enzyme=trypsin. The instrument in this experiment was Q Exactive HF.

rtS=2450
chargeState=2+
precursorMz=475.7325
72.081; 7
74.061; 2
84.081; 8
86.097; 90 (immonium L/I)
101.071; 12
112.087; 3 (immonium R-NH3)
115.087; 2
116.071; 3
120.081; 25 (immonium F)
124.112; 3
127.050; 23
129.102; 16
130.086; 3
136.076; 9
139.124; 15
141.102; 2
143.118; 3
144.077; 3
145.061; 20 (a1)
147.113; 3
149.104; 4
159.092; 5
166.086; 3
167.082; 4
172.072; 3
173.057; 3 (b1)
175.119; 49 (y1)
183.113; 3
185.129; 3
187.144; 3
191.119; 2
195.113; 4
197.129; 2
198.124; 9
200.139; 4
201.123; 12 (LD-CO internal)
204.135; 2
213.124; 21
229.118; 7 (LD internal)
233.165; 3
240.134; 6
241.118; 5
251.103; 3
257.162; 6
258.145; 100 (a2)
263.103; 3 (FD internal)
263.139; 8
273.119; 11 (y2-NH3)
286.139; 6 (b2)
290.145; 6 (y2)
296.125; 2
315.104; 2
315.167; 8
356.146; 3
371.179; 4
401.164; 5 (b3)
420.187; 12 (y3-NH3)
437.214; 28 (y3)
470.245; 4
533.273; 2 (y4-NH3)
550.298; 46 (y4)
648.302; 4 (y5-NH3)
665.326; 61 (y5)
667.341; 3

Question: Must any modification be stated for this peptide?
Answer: Yes, this peptide carries carbamidomethylation on the N-terminus.

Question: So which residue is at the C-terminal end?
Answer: Arginine (R).

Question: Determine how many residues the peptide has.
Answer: Its length is 7 residues.

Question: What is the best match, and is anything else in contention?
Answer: (cam)-DLDIFDR (85%)

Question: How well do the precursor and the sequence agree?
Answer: The calculated m/z equals 475.7325; accordingly, the error equals -0.1 ppm.

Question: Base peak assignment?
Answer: The peak at m/z 258.145 is the ion a2, which here means the first 2 residues (DL), charge 1+, minus CO.